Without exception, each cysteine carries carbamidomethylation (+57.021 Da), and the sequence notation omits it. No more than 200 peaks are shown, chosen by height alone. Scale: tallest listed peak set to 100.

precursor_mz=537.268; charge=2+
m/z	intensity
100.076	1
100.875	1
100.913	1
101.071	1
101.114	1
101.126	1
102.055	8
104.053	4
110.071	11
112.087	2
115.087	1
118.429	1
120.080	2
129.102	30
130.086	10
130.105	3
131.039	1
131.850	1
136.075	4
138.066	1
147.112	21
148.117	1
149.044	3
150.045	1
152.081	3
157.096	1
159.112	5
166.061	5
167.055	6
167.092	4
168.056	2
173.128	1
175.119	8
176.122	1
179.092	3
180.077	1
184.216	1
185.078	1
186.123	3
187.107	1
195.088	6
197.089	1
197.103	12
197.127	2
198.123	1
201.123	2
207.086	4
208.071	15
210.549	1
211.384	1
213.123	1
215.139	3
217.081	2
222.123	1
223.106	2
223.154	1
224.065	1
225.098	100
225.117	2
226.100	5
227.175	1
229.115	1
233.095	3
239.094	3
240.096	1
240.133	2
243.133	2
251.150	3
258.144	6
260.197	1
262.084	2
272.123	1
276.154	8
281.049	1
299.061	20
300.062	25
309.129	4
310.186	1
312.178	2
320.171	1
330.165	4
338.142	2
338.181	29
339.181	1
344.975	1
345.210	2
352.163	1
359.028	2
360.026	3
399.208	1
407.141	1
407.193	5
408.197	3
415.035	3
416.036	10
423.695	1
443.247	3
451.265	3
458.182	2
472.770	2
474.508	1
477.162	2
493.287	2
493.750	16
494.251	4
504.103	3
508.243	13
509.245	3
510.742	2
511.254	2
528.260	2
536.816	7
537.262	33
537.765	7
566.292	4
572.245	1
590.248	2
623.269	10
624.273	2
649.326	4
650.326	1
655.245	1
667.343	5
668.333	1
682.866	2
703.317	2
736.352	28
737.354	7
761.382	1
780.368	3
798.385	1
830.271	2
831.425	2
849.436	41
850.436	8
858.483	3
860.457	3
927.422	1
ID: SHIIDTMEK [very strong]
Modified residues: none | Explained intensity: 61% | Bond coverage: 8 of 8 | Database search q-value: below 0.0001 | Measured neutral mass: 1072.521 Da
Annotated peaks:
102.06  imm. E
104.05  imm. M
110.07  imm. H
129.10  y1-H2O
130.09  y1-NH3
130.11  y1-H2O isotope
147.11  y1
148.12  y1 isotope
197.10  a2
201.12  ID-CO internal
207.09  b2-H2O
217.08  DT internal
223.15  HI-CO internal
225.10  b2
226.10  b2 isotope
227.18  II internal
229.12  ID internal
233.10  TM internal
251.15  HI internal
258.14  y2-H2O
276.15  y2
310.19  a3
320.17  b3-H2O
330.17  IDT internal
338.18  b3
407.19  y3
408.20  y3 isotope
443.25  IIDT internal
451.27  b4
477.16  DTME internal
493.75  y8^2+
494.25  y8^2+ isotope
508.24  y4
509.25  y4 isotope
528.26  precursor-H2O^2+
566.29  b5
623.27  y5
624.27  y5 isotope
649.33  b6-H2O
650.33  b6-H2O isotope
667.34  b6
736.35  y6
737.35  y6 isotope
780.37  b7-H2O
798.39  b7
831.43  y7-H2O
849.44  y7
850.44  y7 isotope
927.42  b8

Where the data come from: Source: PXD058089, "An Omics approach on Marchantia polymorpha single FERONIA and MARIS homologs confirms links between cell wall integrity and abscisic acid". Organism of origin: Marchantia polymorpha. Proteins were cut into peptides with trypsin. Run on Q Exactive Plus, fragmented with HCD.